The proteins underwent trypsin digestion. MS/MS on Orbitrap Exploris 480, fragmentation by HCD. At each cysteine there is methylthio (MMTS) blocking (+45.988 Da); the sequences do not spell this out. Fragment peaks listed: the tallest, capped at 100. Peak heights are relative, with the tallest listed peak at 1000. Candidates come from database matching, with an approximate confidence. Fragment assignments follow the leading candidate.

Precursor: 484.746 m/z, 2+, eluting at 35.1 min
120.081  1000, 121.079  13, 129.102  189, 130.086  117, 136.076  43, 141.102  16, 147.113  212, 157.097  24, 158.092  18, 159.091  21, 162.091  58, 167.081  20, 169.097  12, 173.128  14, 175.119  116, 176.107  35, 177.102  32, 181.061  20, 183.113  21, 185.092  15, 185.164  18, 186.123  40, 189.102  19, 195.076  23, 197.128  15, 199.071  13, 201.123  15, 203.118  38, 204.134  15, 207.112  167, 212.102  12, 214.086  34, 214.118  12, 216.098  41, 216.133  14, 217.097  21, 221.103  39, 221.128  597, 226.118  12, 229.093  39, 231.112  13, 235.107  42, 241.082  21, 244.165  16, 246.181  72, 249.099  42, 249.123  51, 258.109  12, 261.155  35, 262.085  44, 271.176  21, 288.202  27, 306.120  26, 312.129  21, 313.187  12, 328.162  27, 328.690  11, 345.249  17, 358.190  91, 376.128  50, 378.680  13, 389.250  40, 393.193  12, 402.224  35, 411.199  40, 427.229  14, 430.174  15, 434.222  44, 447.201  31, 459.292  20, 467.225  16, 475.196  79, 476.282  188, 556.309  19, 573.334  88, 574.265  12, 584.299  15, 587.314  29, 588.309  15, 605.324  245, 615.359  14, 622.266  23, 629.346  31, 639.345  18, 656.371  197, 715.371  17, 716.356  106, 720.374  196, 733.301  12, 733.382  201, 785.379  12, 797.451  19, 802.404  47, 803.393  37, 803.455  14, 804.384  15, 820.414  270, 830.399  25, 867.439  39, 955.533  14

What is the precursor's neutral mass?
967.477 Da = 2 × (m/z − 1.00728).

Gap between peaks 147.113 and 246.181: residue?
The residue matching the gap of 99.068 is valine (V), residue mass 99.068.

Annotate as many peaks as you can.
m/z 147.113: y1 +K
m/z 246.181: y2 +V
m/z 345.249: y3 +V
m/z 459.292: y4 +N
m/z 573.334: y5 +N
m/z 720.374: y6 +M[Oxidation]
m/z 867.439: y7 +F
m/z 434.222: y7++
m/z 249.123: b2 +TF
m/z 129.102: y1-H2O
m/z 130.086: y1-NH3
m/z 556.309: y5-NH3
m/z 656.371: y6-CH4SO
m/z 402.224: y7-CH4SO++
m/z 231.112: b2-H2O
m/z 221.128: a2
m/z 186.123: internal NV-CO
m/z 214.118: internal NV
m/z 229.093: internal NN
m/z 262.085: internal M[Oxidation]N
m/z 313.187: internal NVV
m/z 328.162: internal NNV
m/z 376.128: internal M[Oxidation]NN
m/z 427.229: internal NNVV
m/z 475.196: internal M[Oxidation]NNV
m/z 120.081: immonium F

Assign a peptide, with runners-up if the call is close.
TFM[Oxidation]NNVVK [0.99]
Likely interfering peptide: FSQESTLR, charge 2, m/z 484.25; its peaks: y1 175.119, b2 235.107, y2 288.202, y3 389.250, y4 476.282, y5 605.324, y6 733.382, y7 820.414